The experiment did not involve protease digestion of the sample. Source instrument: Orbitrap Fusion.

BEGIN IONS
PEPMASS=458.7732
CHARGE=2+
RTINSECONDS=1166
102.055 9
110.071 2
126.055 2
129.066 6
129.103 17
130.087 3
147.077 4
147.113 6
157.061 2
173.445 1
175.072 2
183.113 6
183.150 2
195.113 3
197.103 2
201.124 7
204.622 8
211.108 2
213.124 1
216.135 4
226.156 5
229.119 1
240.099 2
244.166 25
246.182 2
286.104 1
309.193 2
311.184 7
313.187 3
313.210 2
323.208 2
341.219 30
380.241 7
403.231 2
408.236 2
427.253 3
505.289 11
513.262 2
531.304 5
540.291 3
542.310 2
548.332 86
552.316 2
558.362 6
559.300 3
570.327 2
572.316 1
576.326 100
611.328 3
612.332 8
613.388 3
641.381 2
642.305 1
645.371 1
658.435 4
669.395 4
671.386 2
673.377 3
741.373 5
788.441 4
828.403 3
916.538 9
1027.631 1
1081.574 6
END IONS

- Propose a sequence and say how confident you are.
  1. RGPPPAPPK 0.99

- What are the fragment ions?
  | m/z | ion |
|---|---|
| 147.113 | y1 |
| 244.166 | y2 |
| 341.219 | y3 |
| 311.184 | b3 |
| 408.236 | b4 |
| 204.622 | b4(2+) |
| 505.289 | b5 |
| 576.326 | b6 |
| 673.377 | b7 |
| 129.103 | y1-H2O |
| 130.087 | y1-NH3 |
| 226.156 | y2-H2O |
| 323.208 | y3-H2O |
| 197.103 | b2-NH3 |
| 559.300 | b6-NH3 |
| 380.241 | a4 |
| 548.332 | a6 |
| 916.538 | precursor |
| 195.113 | int. PP |

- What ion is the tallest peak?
  m/z 576.326 is assigned as b6, that is, the first 6 residues (RGPPPA), charge 1+.

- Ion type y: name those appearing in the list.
  y1, y2 and y3.

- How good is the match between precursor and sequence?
  Compared with the calculated m/z (458.7718), the error amounts to +3.1 ppm.

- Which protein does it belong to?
  Ras-associated and pleckstrin homology domains-containing protein 1 (RAPH1, Q70E73), residues 1231 to 1239.